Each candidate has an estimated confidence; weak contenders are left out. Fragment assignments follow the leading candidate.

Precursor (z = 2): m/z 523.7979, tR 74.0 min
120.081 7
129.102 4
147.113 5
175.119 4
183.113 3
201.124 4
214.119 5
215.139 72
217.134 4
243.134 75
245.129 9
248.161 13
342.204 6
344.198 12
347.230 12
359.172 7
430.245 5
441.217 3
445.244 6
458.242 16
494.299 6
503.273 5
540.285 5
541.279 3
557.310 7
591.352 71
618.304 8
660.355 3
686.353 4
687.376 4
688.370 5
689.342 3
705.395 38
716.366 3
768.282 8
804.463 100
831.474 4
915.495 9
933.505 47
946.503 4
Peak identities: 147.113 [y1 +K], 248.161 [y2 +T], 347.230 [y3 +V], 494.299 [y4 +F], 591.352 [y5 +P], 705.395 [y6 +N], 804.463 [y7 +V], 933.505 [y8 +E], 243.134 [b2 +IE], 342.204 [b3 +V], 129.102 [y1-H2O], 688.370 [y6-NH3], 344.198 [y6-H2O++], 915.495 [y8-H2O], 215.139 [a2], 183.113 [VT-H2O internal], 201.124 [VT internal], 214.119 [VN internal], 217.134 [PF-CO internal], 245.129 [PF internal], 359.172 [NPF internal], 445.244 [PFVT internal], 458.242 [VNPF internal], 120.081 [immonium F]
Call: IEVNPFVTK [confident]
Chemical formula: C49H79N11O14; Share of listed intensity explained: 88%; Protein: Beta-carbonic anhydrase 1 (mtcA1, P9WPJ7); Taxon: Mycobacterium tuberculosis; Neutral mass: 1045.581 Da; Residues whose order the peaks leave open: none

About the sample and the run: The sample derives from Mycobacterium tuberculosis H37Rv. The enzyme used for digestion was trypsin. The spectra were recorded on Orbitrap Eclipse.